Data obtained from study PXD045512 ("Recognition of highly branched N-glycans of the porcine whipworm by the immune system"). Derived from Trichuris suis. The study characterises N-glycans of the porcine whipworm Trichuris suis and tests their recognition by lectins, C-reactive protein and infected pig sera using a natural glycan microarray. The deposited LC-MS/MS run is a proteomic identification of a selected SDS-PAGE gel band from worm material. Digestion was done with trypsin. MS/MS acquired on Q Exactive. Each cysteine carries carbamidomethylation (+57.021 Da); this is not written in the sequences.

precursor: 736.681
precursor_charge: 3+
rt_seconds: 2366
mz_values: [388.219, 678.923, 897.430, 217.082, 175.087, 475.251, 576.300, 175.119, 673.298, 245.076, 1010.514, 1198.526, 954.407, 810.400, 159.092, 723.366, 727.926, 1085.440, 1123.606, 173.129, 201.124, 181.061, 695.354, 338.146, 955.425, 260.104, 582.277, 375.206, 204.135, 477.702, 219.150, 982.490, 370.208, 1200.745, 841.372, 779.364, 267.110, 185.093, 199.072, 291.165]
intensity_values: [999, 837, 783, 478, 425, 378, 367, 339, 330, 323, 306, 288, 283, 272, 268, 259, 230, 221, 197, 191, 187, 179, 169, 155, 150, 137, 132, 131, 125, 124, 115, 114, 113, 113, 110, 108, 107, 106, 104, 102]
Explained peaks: [(204.14, "y2"), (291.17, "y3"), (388.22, "y4"), (475.25, "y5"), (576.30, "y6"), (723.37, "y7"), (810.40, "y8"), (897.43, "y9"), (1010.51, "y10"), (1123.61, "y11"), (982.49, "y18++"), (245.08, "b2"), (1085.44, "b9"), (1198.53, "b10"), (370.21, "y4-H2O"), (695.35, "y13-H2O++"), (217.08, "a2"), (173.13, "int(IS-CO)"), (185.09, "int(SP)"), (201.12, "int(IS)"), (267.11, "int(EH)"), (338.15, "int(AEH)"), (159.09, "immonium W")]
Call: DEGWLAEHM(+15.99)LISSFTSPSGK
ID confidence: 80%
Other possibilities: DEGW(+15.99)LAEHMLISSFTSPSGK (10%); DEGWLAEH(+15.99)MLISSFTSPSGK (5%)
Protein match: phosphoenolpyruvate carboxykinase (GTP) (M513_02015, A0A085MIT4)
Location: 290-309
Species: Trichuris suis
Neutral mass: 2207.021 Da